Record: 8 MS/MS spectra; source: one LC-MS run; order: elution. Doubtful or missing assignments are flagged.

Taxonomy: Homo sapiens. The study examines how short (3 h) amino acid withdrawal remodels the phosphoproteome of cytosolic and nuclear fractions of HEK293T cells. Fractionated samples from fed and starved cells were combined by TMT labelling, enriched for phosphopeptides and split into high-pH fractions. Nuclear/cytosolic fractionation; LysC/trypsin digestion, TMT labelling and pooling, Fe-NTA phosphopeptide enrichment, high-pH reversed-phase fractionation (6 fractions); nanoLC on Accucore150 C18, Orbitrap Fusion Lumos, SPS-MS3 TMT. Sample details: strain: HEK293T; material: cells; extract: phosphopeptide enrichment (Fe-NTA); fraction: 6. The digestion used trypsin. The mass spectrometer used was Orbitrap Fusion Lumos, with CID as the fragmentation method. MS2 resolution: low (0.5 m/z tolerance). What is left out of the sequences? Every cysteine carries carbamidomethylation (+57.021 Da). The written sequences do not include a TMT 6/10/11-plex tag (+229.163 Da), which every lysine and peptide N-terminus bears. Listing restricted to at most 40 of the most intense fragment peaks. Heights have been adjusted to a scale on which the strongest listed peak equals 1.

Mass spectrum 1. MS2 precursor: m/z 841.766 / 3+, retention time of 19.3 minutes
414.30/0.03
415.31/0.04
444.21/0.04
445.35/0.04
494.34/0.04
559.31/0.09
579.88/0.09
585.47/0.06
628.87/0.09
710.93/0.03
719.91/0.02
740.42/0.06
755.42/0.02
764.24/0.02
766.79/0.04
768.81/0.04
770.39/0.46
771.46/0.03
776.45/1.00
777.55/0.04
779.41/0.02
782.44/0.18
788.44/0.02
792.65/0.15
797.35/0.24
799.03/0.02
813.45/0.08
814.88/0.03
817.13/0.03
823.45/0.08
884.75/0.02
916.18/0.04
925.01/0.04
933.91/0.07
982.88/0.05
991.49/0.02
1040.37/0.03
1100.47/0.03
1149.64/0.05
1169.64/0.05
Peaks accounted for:
494.34	y4++
628.87	y7++ +PGD
982.88	y11++
444.21	b2 +VD
559.31	b3 +D
1100.47	b6 +KPS
768.81	b10++
445.35	y4-H3PO4++
579.88	y7-H3PO4++
755.42	y10-H3PO4++
933.91	y11-H3PO4++
991.49	y12-H3PO4++
1169.64	b7-H3PO4
585.47	b7-H3PO4++
719.91	b10-H3PO4++
Peptide: VDDKPSS[Phospho]PGDSS[Phospho]KK
P(correct): 50%
Alternative assignments: VDDKPSS[Phospho]PGDS[Phospho]SKK, probability 45%
Protein: Chromobox protein homolog 8 (CBX8, Q9HC52)
Protein's organism: Homo sapiens

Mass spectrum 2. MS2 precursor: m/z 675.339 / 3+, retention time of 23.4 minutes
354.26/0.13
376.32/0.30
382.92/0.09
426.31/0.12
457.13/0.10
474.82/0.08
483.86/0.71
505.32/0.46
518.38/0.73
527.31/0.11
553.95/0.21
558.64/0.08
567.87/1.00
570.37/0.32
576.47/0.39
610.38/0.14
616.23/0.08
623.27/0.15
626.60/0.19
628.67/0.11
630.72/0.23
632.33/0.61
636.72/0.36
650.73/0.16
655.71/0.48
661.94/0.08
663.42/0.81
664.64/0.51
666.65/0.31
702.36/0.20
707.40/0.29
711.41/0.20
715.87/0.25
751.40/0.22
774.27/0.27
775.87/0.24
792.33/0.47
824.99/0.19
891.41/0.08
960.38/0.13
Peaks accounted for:
376.32	y1 +K
505.32	y2 +E
576.47	y3 +A
663.42	y4 +S
792.33	y5 +E
891.41	y6 +V
630.72	y9++ +SDS[Phospho]
570.37	b3 +NII
707.40	b4 +H
354.26	b4++
382.92	b5++ +G
426.31	b6++ +S
483.86	b7++ +D
824.99	b13++
610.38	y10-H3PO4++
474.82	b7-H2O++
518.38	b8-H3PO4++
632.33	b10-H3PO4++
715.87	b11-H2O++
711.41	b12-H3PO4++
751.40	b12-H2O++
Peptide: NIIHGSDS[Phospho]VESAEK
P(correct): 85%
Alternative assignments: NIIHGS[Phospho]DSVESAEK, probability 15%
Chemical formula: C77[13C]8H141N20[15N]2O32P
Protein: Nucleoside diphosphate kinase A (NME1, P15531)
Protein's organism: Homo sapiens
Stretches of unproven order: N1-I3

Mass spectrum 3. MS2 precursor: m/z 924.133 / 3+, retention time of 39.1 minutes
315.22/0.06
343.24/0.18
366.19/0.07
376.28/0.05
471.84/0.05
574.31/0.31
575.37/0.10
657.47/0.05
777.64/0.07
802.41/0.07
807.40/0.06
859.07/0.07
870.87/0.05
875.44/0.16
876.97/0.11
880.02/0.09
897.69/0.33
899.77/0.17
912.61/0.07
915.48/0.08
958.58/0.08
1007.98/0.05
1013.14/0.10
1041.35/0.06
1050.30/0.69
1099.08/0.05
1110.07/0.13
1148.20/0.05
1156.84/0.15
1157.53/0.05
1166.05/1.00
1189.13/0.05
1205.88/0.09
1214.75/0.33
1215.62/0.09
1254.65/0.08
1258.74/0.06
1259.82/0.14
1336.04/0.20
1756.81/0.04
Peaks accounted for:
376.28	y1 +K
574.31	y3 +PT
1007.98	y15++
1166.05	y18++ +STE
1214.75	y19++ +P
343.24	b1 +I
657.47	y4-H3PO4
471.84	y6-H3PO4++
1050.30	b17-H3PO4++
1189.13	b19-H2O++
315.22	a1
1205.88	y19-H2O++ or y19-NH3++
575.37	y3 isotope
Peptide: IPSTENSSQEISVEERT[Phospho]PTK
P(correct): 65%
Alternative assignments: IPSTENSS[Phospho]QEISVEERTPTK, probability 10%; IPSTENSSQEIS[Phospho]VEERTPTK, probability 5%; IPSTENS[Phospho]SQEISVEERTPTK, probability 5%
Protein: Msx2-interacting protein (SPEN, Q96T58)
Protein's organism: Homo sapiens

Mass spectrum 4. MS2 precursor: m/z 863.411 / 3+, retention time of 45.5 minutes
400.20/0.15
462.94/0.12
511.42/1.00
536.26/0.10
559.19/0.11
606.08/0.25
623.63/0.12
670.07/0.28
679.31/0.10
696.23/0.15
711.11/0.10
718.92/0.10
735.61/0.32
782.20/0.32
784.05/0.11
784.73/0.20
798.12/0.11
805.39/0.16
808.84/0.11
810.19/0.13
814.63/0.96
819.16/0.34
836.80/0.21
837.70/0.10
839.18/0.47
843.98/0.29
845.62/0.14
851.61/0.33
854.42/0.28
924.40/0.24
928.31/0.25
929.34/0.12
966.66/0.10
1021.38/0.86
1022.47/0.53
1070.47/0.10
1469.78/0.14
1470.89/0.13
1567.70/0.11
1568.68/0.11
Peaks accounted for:
559.19	y4
696.23	y5 +H
924.40	y7 +PM
462.94	y7++
711.11	y12++
400.20	b2 +VA
854.42	b6
819.16	y14-H3PO4++
718.92	b11-H2O++
1469.78	b12-H3PO4
735.61	b12-H3PO4++
966.66	b16-H3PO4++
511.42	y8++ or b7++
679.31	y5-NH3 or b11-H3PO4++
784.73	y13++ or b12++
1021.38	b7 or y8
1070.47	b8-H3PO4 or b17-H2O++
1567.70	y13 or b12
1470.89	b12-H3PO4 isotope
Peptide: VAPQNDS[Phospho]FGTQLPPMHQQQR
P(correct): 70%
Alternative assignments: VAPQNDSFGT[Phospho]QLPPMHQQQR, probability 20%
Protein: Isoform 2 of Far upstream element-binding protein 1 (FUBP1, Q96AE4-2)
Protein's organism: Homo sapiens

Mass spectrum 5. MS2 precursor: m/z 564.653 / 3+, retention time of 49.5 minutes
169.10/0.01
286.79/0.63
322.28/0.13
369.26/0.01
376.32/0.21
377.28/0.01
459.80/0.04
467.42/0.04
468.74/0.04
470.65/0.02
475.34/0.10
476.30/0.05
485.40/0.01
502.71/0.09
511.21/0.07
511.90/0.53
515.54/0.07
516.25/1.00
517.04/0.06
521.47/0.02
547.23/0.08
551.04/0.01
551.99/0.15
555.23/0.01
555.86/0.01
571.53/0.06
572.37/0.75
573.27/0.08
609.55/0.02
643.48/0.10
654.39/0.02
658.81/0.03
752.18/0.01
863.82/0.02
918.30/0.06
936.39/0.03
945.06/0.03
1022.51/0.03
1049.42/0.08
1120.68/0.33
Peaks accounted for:
376.32	y1 +K
475.34	y2 +V
572.37	y3 +P
286.79	y3++
643.48	y4 +A
322.28	y4++
936.39	b6
468.74	b6++
1049.42	b7 +L
1120.68	b8 +A
658.81	b10++ +PV
654.39	b4-H3PO4
459.80	b6-H2O++
516.25	b7-H2O++
1022.51	b8-H3PO4
511.90	b8-H3PO4++
551.99	b8-H2O++
377.28	y1 isotope
573.27	y3 isotope
Peptide: LNQS[Phospho]PSLAPVK
P(correct): 98%
Chemical formula: C67[13C]8H129N16[15N]2O23P
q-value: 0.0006
Protein: Activity-dependent neuroprotector homeobox protein (ADNP, Q9H2P0)
Protein's organism: Homo sapiens
Stretches of unproven order: L1-S6

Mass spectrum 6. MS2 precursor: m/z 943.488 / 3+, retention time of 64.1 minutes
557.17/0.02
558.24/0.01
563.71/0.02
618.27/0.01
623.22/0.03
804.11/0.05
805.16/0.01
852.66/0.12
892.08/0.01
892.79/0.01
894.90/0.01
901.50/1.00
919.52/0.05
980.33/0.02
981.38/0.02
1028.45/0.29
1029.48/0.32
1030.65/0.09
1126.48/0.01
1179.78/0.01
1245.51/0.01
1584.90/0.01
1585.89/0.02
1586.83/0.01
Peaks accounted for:
618.27	y6
623.22	y12++
804.11	y16++
852.66	y17++ +P
1028.45	b8
563.71	b9++ +P
1584.90	b14
Peptide: ELPPPPPAPPPPPAPS[Phospho]PPPAPATSSR
P(correct): 55%

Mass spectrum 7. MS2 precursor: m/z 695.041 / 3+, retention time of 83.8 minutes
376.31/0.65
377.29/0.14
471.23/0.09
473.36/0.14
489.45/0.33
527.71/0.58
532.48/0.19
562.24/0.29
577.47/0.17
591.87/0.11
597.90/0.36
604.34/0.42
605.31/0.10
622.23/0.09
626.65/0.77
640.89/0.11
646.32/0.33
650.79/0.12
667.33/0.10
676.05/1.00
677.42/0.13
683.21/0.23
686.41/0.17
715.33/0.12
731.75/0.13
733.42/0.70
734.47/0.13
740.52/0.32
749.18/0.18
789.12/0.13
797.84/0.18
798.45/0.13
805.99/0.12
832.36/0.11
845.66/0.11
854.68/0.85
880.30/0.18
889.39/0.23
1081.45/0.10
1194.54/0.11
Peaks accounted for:
376.31	y1 +K
489.45	y2 +L
604.34	y3 +D
733.42	y4 +E
832.36	y5 +V
889.39	y6 +G
471.23	b2 +QL
880.30	b5 +S[Phospho]LE
1081.45	b8 +GSG
1194.54	b9 +L
597.90	b9++
626.65	b10++ +G
676.05	b11++ +V
740.52	b12++ +E
854.68	b14++ +DL
532.48	b8-H2O++
577.47	b10-H3PO4++
749.18	b13-H3PO4++
789.12	b13-H2O++
845.66	b14-H2O++
797.84	b13++ or y13-H2O++
377.29	y1 isotope
605.31	y3 isotope
734.47	y4 isotope
Peptide: QLS[Phospho]LEGSGLGVEDLK
P(correct): 90%
Alternative assignments: QLSLEGS[Phospho]GLGVEDLK, probability 10%
Chemical formula: C82[13C]8H154N19[15N]2O32P
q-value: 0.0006
Protein: Synergin gamma (SYNRG, Q9UMZ2)
Protein's organism: Homo sapiens
Stretches of unproven order: Q1-L2, S3-E5, G6-G8

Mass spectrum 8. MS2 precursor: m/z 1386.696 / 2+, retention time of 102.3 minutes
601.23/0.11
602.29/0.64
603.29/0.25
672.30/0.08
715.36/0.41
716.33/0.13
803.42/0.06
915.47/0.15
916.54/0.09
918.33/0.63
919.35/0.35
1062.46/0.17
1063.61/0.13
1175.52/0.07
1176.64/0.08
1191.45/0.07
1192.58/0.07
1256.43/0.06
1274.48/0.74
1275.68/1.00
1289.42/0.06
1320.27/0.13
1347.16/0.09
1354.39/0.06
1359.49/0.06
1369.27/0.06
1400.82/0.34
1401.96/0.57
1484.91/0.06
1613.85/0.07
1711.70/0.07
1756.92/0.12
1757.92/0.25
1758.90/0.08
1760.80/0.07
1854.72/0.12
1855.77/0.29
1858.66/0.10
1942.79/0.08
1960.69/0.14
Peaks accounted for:
602.29	y3 +PEK
715.36	y4 +L
915.47	y6 +TV
1175.52	y8 +LF
1400.82	y10 +PQ
1854.72	y14
601.23	b3 +IEE
672.30	b4 +A
803.42	b5 +M
918.33	b6 +D
1191.45	b9 +GSE
1756.92	y14-H3PO4
1274.48	b10-H3PO4
1354.39	b10-H2O
1062.46	b8 or y7
603.29	y3 isotope
716.33	y4 isotope
916.54	y6 isotope
919.35	b6 isotope
Peptide: IEEAMDGSET[Phospho]PQLFTVLPEK
P(correct): 85%
Alternative assignments: IEEAMDGS[Phospho]ETPQLFTVLPEK, probability 10%
Chemical formula: C114[13C]8H197N24[15N]2O42PS
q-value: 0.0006
Protein: Splicing factor 3B subunit 2 (SF3B2, Q13435)
Protein's organism: Homo sapiens
Stretches of unproven order: I1-E3, G7-E9, P11-Q12, L13-F14, T15-V16, P18-K20